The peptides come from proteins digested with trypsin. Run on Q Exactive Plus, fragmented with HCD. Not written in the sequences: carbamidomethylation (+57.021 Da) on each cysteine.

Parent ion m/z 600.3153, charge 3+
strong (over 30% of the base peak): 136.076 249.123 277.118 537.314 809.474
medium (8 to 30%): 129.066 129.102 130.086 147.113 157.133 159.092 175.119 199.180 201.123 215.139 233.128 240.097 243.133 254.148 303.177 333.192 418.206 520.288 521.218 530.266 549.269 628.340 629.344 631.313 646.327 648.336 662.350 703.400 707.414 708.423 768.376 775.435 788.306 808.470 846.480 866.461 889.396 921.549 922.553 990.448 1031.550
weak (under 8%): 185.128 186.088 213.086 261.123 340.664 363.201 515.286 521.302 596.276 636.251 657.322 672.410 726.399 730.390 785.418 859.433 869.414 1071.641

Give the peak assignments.
129.102 (y_1-18), 130.086 (y_1-17), 147.113 (y_1), 159.092 (immonium W), 215.139 (a_2), 243.133 (b_2), 333.192 (y_2), 340.664 (b_6-17^2+), 549.269 (y_4), 648.336 (y_13-18^2+), 662.350 (y_5), 775.435 (y_6), 846.480 (y_7), 1031.550 (y_10)

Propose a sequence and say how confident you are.
#1 LEDKNPAGGAALLSEWK, probability 0.99

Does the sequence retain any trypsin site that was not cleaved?
It contains 1, located after K4.

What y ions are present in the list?
y1, y2, y4, y5, y6, y7 and y10.